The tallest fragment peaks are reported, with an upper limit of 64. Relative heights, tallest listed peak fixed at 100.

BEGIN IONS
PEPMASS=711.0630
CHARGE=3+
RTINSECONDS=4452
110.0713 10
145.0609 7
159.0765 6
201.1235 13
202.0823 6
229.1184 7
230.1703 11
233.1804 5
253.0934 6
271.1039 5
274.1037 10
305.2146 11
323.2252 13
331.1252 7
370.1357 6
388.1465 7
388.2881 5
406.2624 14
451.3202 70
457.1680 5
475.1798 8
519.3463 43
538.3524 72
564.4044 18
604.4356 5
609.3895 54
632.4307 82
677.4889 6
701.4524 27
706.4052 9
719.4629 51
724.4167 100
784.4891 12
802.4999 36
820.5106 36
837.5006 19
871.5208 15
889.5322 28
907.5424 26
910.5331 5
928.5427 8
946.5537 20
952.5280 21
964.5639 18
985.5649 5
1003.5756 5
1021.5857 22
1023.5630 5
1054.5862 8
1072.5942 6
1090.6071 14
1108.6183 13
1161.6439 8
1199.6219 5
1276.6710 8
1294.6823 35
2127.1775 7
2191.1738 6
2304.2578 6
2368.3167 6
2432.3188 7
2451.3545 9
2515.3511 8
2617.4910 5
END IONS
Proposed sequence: (tmtpro)-TLLSTSGGSADIDASK(tmtpro)
Reliability: very strong
Modified residues: a TMTpro tag on the N-terminus and a TMTpro tag on K16 | Calculated monoisotopic mass: 2130.1665 Da | Matched intensity: 80% | Cleavages seen: 15 of 15 | Protein: RCG37902 (Lrrc8b, A6K5Q4) | Position in protein: 188-203 | Organism: Rattus norvegicus | Measured neutral mass: 2130.167 Da
Explained peaks: internal SG = 145.06, internal SA = 159.08, internal LS = 201.12, internal SGG = 202.08, internal DI = 229.12, internal SAD = 274.10, cleaved tag = 305.21, internal GSAD = 331.13, b1 = 406.26, y1 = 451.32, b2 = 519.35, y2 = 538.35, a3 = 604.44, y3 = 609.39, b3 = 632.43, b4-H2O = 701.45, y4-H2O = 706.41, b4 = 719.46, y4 = 724.42, b5-H2O = 802.50, b5 = 820.51, y5 = 837.50, b6-H2O = 889.53, b6 = 907.54, b7-H2O = 946.55, y6 = 952.53, b7 = 964.56, b8-H2O = 1003.58, b8 = 1021.59, y7 = 1023.56, b9-H2O = 1090.61, b9 = 1108.62, b10-H2O = 1161.64, b11-H2O = 1276.67, b11 = 1294.68

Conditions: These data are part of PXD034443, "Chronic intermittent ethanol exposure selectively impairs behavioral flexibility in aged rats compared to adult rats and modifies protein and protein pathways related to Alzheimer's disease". The sample was sourced from Rattus norvegicus. Experimental condition: material: hippocampus; time: young adult (8 weeks old at start); tmt mix: ethanol gavage and water gavage rats; fraction: 4. Proteolysis: trypsin. Measured on Q Exactive HF.